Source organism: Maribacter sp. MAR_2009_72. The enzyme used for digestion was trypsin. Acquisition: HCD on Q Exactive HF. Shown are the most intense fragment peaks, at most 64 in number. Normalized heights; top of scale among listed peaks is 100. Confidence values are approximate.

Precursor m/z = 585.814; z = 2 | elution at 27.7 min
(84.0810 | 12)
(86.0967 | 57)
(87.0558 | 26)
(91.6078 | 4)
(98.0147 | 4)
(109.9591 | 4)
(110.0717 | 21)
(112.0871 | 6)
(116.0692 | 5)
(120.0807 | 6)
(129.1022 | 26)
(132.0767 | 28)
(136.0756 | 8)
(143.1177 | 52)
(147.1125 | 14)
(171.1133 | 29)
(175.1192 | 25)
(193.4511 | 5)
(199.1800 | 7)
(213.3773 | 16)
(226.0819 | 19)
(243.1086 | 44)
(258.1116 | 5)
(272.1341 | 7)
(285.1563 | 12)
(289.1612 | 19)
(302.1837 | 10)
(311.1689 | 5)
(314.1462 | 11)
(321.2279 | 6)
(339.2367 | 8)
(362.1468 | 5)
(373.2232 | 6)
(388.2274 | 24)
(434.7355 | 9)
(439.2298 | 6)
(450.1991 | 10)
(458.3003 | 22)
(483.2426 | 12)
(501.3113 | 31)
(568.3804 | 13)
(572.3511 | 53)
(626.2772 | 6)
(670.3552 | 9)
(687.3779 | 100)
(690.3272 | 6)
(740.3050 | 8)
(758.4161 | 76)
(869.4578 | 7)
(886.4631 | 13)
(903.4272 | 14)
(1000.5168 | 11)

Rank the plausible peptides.
* GINQAN(deam)AIVNR: 99%

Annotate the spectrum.
immonium L/I: 86.0967
immonium N: 87.0558
immonium R-NH3: 112.0871
a2+: 143.1177
b2+: 171.1133
y1+: 175.1192
int. NQ: 243.1086
y2-NH3+: 272.1341
b3+: 285.1563
y2+: 289.1612
int. NQA: 314.1462
y3+: 388.2274
y4+: 501.3113
y5+: 572.3511
y6-NH3+: 670.3552
y6+: 687.3779
y7+: 758.4161
y8-NH3+: 869.4578
y8+: 886.4631
y9+: 1000.5168

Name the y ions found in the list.
y1, y2, y3, y4, y5, y6, y7, y8 and y9.